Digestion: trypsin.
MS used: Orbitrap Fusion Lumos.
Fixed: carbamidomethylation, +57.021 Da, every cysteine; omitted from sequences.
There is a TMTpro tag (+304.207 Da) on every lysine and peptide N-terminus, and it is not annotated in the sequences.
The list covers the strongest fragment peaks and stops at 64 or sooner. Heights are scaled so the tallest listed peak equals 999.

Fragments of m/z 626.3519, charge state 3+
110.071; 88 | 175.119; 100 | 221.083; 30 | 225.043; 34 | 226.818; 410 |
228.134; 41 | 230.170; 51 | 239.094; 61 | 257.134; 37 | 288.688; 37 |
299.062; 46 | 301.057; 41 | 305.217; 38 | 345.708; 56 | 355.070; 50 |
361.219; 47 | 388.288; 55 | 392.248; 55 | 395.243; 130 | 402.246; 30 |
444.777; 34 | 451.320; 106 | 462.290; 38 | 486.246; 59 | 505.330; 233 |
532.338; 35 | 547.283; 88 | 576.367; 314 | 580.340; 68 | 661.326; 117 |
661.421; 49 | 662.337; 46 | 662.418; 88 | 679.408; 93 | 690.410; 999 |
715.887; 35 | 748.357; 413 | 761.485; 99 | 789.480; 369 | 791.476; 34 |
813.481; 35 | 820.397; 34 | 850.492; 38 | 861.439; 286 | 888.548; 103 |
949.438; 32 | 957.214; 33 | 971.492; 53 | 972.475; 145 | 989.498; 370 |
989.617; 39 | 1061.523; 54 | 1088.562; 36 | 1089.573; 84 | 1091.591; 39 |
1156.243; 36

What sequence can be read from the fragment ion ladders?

The neutral mass is 1876.034 Da for the 3+ precursor at m/z 626.3519.

y-ion ladder, read starting at the C-terminus, from H2O plus a proton (19.018):
y1 175.119: +156.101 = R
y3 361.219: +186.100 = possibly S + V
y? 547.283: +186.064 = possibly W, or A + D, or E + G
y? 661.326: +114.043 = N
y? 748.357: +87.031 = S
y? 861.439: +113.082 = L/I
y? 989.498: +128.059 = Q
y? 1088.562: +99.064 = V
End of the y ladder to MH+: 788.48 = an unresolved gap

The b ladder begins at 1.007 (a proton) and is read from the N-terminus:
b1 392.248: +391.241 = S with the terminal +304.21
b2 505.330: +113.082 = L/I
b3 576.367: +71.037 = A
b4 690.410: +114.043 = N
b5 789.480: +99.070 = V
b6 888.548: +99.068 = V

Combined: SLANVVQLSN[186.064][186.100]R. These steps give only the mass of each gap. I and L are not distinguished.

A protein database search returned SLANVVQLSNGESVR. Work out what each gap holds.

186.064: GE, 186.064 by calculation
186.100: SV, 186.100 by calculation
The peptide's calculated mass is 1876.034 Da.

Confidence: 0.99
Peak assignments:
b4: 690.410
y7: 748.357
y9: 989.498
b5: 789.480
b3: 576.367
y8: 861.439
b2: 505.330
y9-NH3: 972.475
y6: 661.326
b6: 888.548
y1: 175.119
a5: 761.485
a4: 662.418
y5: 547.283
y9-H2O++: 486.246
b1: 392.248
y9-H2O: 971.492
y3: 361.219
int. VQ: 228.134
y10: 1088.562